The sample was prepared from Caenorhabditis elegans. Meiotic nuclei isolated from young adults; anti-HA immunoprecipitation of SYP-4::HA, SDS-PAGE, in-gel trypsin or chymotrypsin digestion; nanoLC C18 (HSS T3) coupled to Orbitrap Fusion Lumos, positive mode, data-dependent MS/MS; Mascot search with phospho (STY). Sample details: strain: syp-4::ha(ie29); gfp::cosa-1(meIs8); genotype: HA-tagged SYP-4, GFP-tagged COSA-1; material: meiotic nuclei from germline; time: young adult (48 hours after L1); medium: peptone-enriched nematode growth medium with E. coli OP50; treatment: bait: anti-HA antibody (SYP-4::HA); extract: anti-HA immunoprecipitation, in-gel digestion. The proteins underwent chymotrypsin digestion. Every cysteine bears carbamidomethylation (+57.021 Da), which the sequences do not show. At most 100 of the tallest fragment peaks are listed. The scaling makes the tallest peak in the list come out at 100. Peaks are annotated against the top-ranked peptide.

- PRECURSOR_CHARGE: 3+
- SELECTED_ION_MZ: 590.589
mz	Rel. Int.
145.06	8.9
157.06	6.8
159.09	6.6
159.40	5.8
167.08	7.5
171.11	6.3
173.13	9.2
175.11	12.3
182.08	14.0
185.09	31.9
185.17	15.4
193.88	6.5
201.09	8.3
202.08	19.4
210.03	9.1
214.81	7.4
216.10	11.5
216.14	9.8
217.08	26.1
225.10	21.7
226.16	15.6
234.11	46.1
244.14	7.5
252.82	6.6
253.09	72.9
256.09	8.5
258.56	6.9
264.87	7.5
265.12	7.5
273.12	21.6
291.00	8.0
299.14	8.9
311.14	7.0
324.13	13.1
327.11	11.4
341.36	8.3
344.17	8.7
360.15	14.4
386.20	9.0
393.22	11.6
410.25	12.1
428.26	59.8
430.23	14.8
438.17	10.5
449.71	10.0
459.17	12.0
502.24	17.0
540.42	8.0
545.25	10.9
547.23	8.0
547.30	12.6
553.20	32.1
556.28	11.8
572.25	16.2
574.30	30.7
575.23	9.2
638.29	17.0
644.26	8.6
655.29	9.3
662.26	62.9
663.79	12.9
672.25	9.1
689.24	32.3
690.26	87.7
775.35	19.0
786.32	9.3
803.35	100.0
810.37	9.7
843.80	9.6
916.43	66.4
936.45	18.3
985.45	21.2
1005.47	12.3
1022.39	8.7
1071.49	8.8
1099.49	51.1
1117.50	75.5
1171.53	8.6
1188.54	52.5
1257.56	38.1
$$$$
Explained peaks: 234.11 [y2 +TN], 253.09 [b2 +DH], 324.13 [b3 +A], 438.17 [b4 +N], 553.20 [b5 +D], 690.26 [b6 +H], 803.35 [b7 +I], 916.43 [b8 +I], 502.24 [b9²⁺ +S], 1117.50 [b10 +N], 1188.54 [b11 +A], 638.29 [b12²⁺ +S], 216.10 [y2-H2O], 217.08 [y2-NH3], 672.25 [b6-H2O], 786.32 [b7-NH3], 449.71 [b8-H2O²⁺], 985.45 [b9-H2O], 1099.49 [b10-H2O], 1257.56 [b12-H2O], 225.10 [a2], 662.26 [a6], 775.35 [a7], 202.08 [int. SN], 273.12 [int. SNA], 360.15 [int. SNAS], 386.20 [int. ISNA]
Putative peptide: DHANDHIISNASCTTN (prob. 99%)
PTMs: only the fixed ones | Formula: C69H108N24O29S | Calculated monoisotopic mass: 1768.7435 Da | Bonds covered: 12 of 15 | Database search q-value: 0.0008 | Observed mass: 1768.745 Da | Cleavage: one end was not made by the enzyme | Order not fixed by the main ion series: D1-H2, C13-T14, T15-N16